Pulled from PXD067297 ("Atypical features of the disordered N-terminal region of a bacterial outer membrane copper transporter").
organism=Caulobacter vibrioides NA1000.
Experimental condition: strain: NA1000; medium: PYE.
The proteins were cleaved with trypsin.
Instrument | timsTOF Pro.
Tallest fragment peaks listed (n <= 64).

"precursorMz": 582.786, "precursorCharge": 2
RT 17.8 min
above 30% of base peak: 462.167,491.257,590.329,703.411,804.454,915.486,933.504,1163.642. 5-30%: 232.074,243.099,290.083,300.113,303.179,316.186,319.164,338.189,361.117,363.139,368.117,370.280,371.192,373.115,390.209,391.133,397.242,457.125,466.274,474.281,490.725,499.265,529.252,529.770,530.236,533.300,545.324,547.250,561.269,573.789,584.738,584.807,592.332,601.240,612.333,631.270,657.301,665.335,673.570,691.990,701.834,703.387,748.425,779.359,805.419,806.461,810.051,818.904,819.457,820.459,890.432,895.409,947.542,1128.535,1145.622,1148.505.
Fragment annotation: [(232.074, "b2"), (361.117, "b3"), (390.209, "y3"), (462.167, "b4"), (491.257, "y4"), (573.789, "precursor-H2O 2+"), (590.329, "y5"), (703.411, "y6"), (804.454, "y7"), (915.486, "y8-H2O"), (933.504, "y8")]
Sequence: AC(+57.02)ETLVTTNR
Probability: 99%
Lower-ranked matches: nothing close
Mods: carbamidomethylation on C2 | Theoretical neutral mass: 1163.5605 Da | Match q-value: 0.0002 | Termini: one end was not made by the enzyme